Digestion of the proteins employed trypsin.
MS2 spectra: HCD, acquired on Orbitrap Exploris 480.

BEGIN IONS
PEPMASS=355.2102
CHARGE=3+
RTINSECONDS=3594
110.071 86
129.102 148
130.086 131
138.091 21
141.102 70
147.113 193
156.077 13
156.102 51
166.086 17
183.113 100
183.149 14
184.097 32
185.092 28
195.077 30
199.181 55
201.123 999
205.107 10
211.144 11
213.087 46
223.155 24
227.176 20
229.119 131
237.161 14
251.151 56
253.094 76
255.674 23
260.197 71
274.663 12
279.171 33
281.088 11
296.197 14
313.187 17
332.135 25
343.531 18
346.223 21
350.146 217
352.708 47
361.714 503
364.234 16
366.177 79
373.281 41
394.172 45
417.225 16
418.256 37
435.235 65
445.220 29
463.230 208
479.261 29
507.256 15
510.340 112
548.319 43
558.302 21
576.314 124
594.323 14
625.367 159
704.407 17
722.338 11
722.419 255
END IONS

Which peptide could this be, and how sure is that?
DLLPDHILK
How sure: 99%

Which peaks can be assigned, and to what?
201.123 (a2+) | 361.714 (y6++) | 722.419 (y6+) | 350.146 (int. PDH) | 463.230 (int. LPDH) | 147.113 (y1+) | 625.367 (y5+) | 129.102 (y1-H2O+) | 130.086 (y1-NH3+) | 229.119 (b2+) | 576.314 (int. PDHIL) | 510.340 (y4+) | 110.071 (imm. H) | 366.177 (int. DHI) | 253.094 (int. DH) | 260.197 (y2+) | 251.151 (int. HI) | 199.181 (int. LL-CO) | 352.708 (y6-H2O++) | 213.087 (int. PD) | 373.281 (y3+) | 418.256 (y7++) | 279.171 (y7+++) | 479.261 (int. DHIL) | 185.092 (int. PD-CO) | 223.155 (int. HI-CO) | 255.674 (y4++) | 227.176 (int. LL) | 313.187 (y5++) | 704.407 (y6-H2O+) | 364.234 (int. HIL) | 183.149 (int. LP-CO) | 211.144 (int. LP)